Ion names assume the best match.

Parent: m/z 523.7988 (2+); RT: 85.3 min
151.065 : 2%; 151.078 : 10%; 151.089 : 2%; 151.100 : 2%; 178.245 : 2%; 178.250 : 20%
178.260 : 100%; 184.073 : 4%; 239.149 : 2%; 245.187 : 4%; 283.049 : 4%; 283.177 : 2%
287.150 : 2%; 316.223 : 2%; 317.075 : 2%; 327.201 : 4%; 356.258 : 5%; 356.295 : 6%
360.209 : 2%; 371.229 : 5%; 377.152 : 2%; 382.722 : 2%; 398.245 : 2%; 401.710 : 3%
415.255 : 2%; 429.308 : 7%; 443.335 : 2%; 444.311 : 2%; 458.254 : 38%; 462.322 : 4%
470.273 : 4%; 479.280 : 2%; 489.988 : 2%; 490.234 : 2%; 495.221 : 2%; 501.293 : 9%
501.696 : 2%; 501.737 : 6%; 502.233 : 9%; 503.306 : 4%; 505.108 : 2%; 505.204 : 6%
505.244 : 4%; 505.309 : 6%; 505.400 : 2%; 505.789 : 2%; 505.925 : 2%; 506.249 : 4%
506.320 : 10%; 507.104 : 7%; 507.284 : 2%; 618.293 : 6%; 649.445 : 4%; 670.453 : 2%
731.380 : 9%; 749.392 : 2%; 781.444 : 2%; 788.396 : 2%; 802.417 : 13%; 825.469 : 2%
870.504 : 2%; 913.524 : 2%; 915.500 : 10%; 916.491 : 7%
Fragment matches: y2 (245.187), y3 (316.223), y4 (429.308), y7 (670.453), b4 (377.152), b5 (490.234), b7 (618.293), b8 (731.380), b9 (802.417), b10 (915.500)
Candidates:
1. AM(+15.99)ASLGALALL (0.90)
Mods: oxidation on M2
Matched intensity: 15%
Cleavages seen: 6 of 10
Protein match: Translocon-associated protein subunit delta (SSR4, P51571)
Measured neutral mass: 1045.583 Da
Order not fixed by the main ion series: A1-S4, G6-A7

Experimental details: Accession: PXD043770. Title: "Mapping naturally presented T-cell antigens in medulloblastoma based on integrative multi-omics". Sample source (organism): Homo sapiens. Sample details: material: brain tumor tissue; clinical group: medulloblastoma; extract: HLA class I immunoprecipitation (W6/32). Take into account that no protease digestion was applied to these peptides. Acquired on Orbitrap Fusion Lumos with CID.